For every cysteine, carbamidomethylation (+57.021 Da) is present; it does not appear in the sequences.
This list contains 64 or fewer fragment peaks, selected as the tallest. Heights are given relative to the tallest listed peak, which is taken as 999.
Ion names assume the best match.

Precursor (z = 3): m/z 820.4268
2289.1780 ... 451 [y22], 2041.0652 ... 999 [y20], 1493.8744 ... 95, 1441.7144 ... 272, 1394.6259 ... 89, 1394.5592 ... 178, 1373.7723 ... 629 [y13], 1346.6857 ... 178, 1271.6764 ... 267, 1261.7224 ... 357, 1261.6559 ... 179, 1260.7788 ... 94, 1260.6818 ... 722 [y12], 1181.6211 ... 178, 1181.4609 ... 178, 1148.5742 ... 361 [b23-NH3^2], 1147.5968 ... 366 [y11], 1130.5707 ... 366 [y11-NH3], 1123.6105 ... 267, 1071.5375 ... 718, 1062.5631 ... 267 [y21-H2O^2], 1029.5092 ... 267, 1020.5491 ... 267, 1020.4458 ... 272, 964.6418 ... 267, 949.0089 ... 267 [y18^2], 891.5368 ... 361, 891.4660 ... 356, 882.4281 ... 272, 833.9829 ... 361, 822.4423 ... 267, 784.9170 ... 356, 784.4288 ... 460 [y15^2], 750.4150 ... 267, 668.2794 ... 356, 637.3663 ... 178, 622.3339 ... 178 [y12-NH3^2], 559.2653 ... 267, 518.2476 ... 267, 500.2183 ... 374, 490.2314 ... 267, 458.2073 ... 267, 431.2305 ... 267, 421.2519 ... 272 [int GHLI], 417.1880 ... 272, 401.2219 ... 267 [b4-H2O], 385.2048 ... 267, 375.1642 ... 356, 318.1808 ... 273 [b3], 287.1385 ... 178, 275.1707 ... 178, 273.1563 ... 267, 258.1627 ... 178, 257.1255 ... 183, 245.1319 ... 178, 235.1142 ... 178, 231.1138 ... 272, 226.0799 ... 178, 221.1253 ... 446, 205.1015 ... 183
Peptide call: VAFTGSTEVGHLIQQASGSSNLKK
Conf.: fairly confident
Also possible: n/a
Calculated mass: 2458.2816 Da | Precursor mass error: -9.4 ppm | Intensity explained: 33% | Bonds covered: 8 of 23 | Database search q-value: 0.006 | Measured neutral mass: 2458.259 Da

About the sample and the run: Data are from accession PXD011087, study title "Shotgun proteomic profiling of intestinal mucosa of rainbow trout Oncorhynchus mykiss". The sample was sourced from Oncorhynchus mykiss. Proteolytic enzyme: trypsin. Which instrument? TripleTOF 5600.